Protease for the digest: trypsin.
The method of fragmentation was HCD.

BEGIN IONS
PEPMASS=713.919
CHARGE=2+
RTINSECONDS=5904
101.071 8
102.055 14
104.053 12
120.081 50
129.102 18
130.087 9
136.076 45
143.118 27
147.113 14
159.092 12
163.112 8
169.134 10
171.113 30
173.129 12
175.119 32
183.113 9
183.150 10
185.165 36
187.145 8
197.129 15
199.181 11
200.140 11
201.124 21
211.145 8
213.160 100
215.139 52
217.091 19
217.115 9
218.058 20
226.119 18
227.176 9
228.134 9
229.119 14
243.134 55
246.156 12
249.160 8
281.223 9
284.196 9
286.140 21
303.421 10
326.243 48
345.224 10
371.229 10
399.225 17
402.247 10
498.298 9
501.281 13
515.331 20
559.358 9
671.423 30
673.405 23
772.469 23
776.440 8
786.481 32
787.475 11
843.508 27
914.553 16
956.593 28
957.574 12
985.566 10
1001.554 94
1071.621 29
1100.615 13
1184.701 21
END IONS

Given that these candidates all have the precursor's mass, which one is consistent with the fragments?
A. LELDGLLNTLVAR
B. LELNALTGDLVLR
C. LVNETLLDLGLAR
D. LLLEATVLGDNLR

(A)
Ion types: b and y; matched: 10 for A, 5 for B, 4 for C and 3 for D.

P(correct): 98%
Marked peaks:
102.06,Imm-E
175.12,y1
215.14,a2
243.13,b2
246.16,y2
286.14,LDG internal
345.22,y3
559.36,y5
673.41,y6
786.48,y7
956.59,y9
1071.62,y10
1184.70,y11
Apparently also in the isolation window: AVLDVAETGTEAAAATGVIGGIR (3+), giving b2 171.11, b3 284.20, b4 399.23, y4 402.25, y5 515.33, y7 671.42, y8 772.47, y9 843.51